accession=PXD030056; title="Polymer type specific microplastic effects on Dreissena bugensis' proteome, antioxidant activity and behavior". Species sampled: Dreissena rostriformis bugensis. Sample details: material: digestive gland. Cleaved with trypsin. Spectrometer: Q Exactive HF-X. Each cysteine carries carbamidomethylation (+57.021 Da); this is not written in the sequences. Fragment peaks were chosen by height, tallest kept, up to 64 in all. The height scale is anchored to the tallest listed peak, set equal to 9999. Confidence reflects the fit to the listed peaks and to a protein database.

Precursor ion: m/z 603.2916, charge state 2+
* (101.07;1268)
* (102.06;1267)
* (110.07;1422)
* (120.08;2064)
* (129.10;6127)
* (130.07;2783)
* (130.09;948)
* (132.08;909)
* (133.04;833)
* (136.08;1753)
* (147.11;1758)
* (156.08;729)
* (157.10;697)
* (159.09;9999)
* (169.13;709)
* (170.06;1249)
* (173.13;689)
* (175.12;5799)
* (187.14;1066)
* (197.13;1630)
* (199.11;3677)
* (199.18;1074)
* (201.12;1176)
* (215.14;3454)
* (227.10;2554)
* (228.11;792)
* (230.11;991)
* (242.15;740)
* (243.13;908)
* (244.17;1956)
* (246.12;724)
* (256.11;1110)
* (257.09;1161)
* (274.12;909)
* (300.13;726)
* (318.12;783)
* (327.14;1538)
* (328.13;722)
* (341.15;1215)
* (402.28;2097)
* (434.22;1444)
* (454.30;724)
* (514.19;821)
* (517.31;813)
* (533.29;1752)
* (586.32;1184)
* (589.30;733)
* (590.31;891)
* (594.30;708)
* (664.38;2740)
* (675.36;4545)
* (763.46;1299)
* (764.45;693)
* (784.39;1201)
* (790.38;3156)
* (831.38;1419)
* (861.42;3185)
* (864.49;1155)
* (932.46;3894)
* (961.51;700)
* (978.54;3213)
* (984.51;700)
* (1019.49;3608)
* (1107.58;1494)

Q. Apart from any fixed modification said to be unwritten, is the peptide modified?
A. No, none to report.

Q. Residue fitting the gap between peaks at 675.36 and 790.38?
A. The gap comes to 115.02. The residue that fits is aspartate (D), residue mass 115.03.

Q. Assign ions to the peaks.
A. 175.12: y1 | 434.22: y3 | 533.29: y4 | 675.36: y6 | 790.38: y7 | 861.42: y8 | 932.46: y9 | 1019.49: y10 | 274.12: b2 | 318.12: y2-NH3 | 256.11: b2-H2O | 327.14: b3-H2O | 246.12: a2 | 230.11: internal SAA | 242.15: internal AAV | 133.04: imm. C(cam) | 159.09: imm. W

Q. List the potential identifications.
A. WSAADAAVVCR
How sure: confident

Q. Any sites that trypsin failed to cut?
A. Missed cleavages: none.